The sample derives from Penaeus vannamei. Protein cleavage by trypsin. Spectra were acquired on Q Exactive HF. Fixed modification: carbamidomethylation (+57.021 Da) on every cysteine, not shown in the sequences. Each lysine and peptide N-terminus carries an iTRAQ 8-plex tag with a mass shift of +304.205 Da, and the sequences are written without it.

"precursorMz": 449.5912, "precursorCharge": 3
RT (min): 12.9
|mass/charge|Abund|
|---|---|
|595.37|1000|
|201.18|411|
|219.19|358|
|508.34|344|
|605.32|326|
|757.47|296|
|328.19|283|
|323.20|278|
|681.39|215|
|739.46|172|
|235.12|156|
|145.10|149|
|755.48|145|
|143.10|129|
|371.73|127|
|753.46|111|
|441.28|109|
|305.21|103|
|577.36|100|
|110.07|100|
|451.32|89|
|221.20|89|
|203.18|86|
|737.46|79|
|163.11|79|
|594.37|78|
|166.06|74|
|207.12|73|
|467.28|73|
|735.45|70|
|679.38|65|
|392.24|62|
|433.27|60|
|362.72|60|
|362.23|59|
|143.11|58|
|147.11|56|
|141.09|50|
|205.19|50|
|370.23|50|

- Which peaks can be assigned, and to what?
  451.32: y(1)
508.34: y(2)
323.20: y(3)++
371.73: y(4)++
433.27: b(1)
605.32: b(3)
110.07: imm(H)
305.21: tag ion

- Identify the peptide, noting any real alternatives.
  QGDPHGK
Match confidence: 0.99

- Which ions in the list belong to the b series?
  b1 and b3.